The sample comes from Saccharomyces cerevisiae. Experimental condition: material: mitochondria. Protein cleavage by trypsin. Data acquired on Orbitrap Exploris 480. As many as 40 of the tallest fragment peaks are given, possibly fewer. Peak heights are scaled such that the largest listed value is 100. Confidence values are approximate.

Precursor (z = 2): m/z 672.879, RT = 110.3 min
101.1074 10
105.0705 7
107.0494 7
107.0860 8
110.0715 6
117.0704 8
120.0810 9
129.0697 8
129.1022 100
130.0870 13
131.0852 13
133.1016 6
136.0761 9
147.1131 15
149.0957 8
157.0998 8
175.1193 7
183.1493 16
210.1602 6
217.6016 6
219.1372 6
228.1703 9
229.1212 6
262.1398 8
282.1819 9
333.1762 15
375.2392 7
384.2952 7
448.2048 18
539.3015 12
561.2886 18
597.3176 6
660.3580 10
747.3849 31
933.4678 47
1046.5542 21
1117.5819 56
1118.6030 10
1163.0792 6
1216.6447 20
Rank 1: KVALWSVLDADK
How sure: confident
Modified residues: none; Chemical formula: C62H101N15O18; Theoretical neutral mass: 1343.7449 Da; Matched intensity: 68%; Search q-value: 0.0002; From protein: D-lactate dehydrogenase [cytochrome] 1, mitochondrial (DLD1, P32891); Protein's organism: Saccharomyces cerevisiae; Measured neutral mass: 1343.743 Da; Stretches of unproven order: none
Ions assigned: y1 at 147.11, y2 at 262.14, y3 at 333.18, y4 at 448.20, y5 at 561.29, y6 at 660.36, y7 at 747.38, y8 at 933.47, y9 at 1046.55, y10 at 1117.58, y11 at 1216.64, b2 at 228.17, y1-H2O at 129.10, y1-NH3 at 130.09, b2-H2O at 210.16, b3-NH3 at 282.18, a1 at 101.11